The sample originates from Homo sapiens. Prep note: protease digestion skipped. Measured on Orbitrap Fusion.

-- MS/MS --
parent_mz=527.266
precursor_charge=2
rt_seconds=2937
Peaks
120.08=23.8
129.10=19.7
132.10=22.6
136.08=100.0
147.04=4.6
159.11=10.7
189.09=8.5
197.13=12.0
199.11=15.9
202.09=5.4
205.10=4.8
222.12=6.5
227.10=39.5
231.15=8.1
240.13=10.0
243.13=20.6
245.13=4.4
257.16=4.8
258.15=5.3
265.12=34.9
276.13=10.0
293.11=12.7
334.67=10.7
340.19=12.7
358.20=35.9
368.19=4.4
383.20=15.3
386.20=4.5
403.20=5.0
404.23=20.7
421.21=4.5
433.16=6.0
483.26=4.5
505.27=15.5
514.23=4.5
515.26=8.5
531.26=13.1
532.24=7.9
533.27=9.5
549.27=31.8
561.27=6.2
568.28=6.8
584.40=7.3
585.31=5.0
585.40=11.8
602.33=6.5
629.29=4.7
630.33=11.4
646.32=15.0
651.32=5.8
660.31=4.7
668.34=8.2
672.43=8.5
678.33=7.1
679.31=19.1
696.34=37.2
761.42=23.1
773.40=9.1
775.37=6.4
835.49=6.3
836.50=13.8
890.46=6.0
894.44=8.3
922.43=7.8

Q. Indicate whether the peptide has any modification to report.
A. No.

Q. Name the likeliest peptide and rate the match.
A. YEKQFPEI
P(correct): 99%

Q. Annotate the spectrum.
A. 120.08 -> F immonium, 132.10 -> y1, 136.08 -> Y immonium, 199.11 -> internal-PE-28, 227.10 -> internal-PE, 240.13 -> internal-EK-18, 243.13 -> y2-18, 245.13 -> internal-FP, 257.16 -> internal-KQ, 258.15 -> internal-EK, 265.12 -> a2, 276.13 -> internal-QF, 293.11 -> b2, 340.19 -> y3-18, 358.20 -> y3, 368.19 -> internal-EKQ-18, 386.20 -> internal-EKQ, 403.20 -> b3-18, 404.23 -> internal-KQF, 421.21 -> b3, 505.27 -> y4, 531.26 -> b4-18, 532.24 -> b4-17, 533.27 -> internal-EKQF, 549.27 -> b4, 668.34 -> a5, 678.33 -> b5-18, 679.31 -> b5-17, 696.34 -> b5, 761.42 -> y6, 890.46 -> y7, 894.44 -> a7, 922.43 -> b7

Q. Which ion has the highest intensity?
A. The ion Y immonium gives the peak at m/z 136.08; it corresponds to the immonium ion of tyrosine.

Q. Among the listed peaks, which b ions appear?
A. b2, b3, b4, b5 and b7.